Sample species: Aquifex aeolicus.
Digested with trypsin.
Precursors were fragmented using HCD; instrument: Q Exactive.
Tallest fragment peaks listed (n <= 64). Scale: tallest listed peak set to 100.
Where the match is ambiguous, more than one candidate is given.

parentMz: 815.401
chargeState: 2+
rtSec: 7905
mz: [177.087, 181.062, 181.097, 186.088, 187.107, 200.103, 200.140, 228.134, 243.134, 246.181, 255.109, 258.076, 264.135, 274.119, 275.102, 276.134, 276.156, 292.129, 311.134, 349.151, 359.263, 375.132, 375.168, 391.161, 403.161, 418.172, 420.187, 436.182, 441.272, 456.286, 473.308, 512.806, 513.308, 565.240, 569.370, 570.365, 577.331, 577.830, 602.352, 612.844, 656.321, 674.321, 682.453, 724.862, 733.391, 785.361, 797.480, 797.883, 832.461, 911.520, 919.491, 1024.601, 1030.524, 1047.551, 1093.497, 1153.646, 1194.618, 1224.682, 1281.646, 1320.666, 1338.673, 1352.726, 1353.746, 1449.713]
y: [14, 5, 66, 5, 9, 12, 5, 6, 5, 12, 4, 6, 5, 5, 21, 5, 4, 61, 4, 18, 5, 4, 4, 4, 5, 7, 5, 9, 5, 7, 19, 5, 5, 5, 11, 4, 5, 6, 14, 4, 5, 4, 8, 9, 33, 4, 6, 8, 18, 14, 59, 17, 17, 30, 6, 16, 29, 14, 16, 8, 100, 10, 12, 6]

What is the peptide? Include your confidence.
1. YQGSFQSVMENLVK, probability 0.99

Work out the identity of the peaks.
* 246.18 = y2+
* 359.26 = y3+
* 473.31 = y4+
* 602.35 = y5+
* 733.39 = y6+
* 832.46 = y7+
* 919.49 = y8+
* 1047.55 = y9+
* 1194.62 = y10+
* 1281.65 = y11+
* 1338.67 = y12+
* 292.13 = b2+
* 349.15 = b3+
* 436.18 = b4+
* 456.29 = y4-NH3+
* 1030.52 = y9-NH3+
* 1320.67 = y12-H2O+
* 1449.71 = y13-NH3+
* 724.86 = y13-H2O++
* 274.12 = b2-H2O+
* 275.10 = b2-NH3+
* 418.17 = b4-H2O+
* 565.24 = b5-H2O+
* 264.14 = a2+
* 186.09 = int. QG
* 187.11 = int. SV
* 200.14 = int. NL-CO
* 228.13 = int. NL
* 276.13 = int. FQ
* 375.13 = int. MEN
* 420.19 = int. QGSF

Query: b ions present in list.
b2, b3 and b4.

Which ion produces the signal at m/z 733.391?
The identity of the m/z 733.391 peak is y6+: the last 6 residues (MENLVK), charge 1+.

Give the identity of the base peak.
m/z: 1338.673 | Ion: y12+ | Description: the last 12 residues (GSFQSVMENLVK), charge 1+

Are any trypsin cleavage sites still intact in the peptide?
No site was missed.